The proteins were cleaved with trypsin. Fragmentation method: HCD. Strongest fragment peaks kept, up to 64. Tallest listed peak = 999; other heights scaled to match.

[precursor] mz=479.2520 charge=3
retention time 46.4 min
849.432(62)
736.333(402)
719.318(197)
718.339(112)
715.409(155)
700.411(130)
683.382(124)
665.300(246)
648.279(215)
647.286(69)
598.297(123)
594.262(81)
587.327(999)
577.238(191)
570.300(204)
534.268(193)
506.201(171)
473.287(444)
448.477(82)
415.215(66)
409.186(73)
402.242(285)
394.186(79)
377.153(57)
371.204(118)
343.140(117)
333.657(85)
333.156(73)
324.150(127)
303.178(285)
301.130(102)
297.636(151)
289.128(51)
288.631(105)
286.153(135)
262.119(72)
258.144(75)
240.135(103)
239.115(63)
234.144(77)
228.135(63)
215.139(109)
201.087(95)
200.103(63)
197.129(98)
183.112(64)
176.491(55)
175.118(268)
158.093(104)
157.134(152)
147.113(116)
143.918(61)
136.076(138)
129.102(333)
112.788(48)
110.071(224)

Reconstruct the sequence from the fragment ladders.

With m/z 479.2520 and charge 3+, the precursor has a neutral mass of 1434.734 Da.

y series read C-terminus first; origin at water plus a proton (19.018):
y1 175.118: +156.100 = R
y2 303.178: +128.060 = Q
y3 402.242: +99.064 = V
y4 473.287: +71.045 = A
y5 587.327: +114.040 = N
y6 700.411: +113.084 = L/I
Step from the final y ion to the whole peptide (MH+): 735.33 = residues left unassigned

b ladder (N-terminus first), start = proton (1.007):
b? 394.186: +393.179 = residues left unassigned
b? 594.262: +200.076 = a gap (could be A + E, in either order)
b? 665.300: +71.038 = A
b? 736.333: +71.033 = A
b? 849.432: +113.099 = L/I

Combined: (393.179 Da)(200.076 Da)AALNAVQR. These steps give only the mass of each gap. Read L as L or I.

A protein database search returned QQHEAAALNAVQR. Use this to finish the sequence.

- QQH: calculated 393.176, observed 393.179
- EA: calculated 200.080, observed 200.076
Peptide mass: 1434.733 Da (calculated).

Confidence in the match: almost certain, 99%
Assigned peaks:
110.07 imm H
158.09 y1-NH3
175.12 y1
201.09 internal EA
228.14 internal LN
239.12 b2-H2O
262.12 b4^2
286.15 y2-NH3
288.63 b5-H2O^2
297.64 b5^2
303.18 y2
324.15 b6-H2O^2
333.16 b6^2
377.15 b3-NH3
394.19 b3
402.24 y3
409.19 internal HEAA
473.29 y4
506.20 b4-NH3
570.30 y5-NH3
577.24 b5-NH3
587.33 y5
594.26 b5
647.29 b6-H2O
648.28 b6-NH3
665.30 b6
683.38 y6-NH3
700.41 y6
718.34 b7-H2O
719.32 b7-NH3
736.33 b7
849.43 b8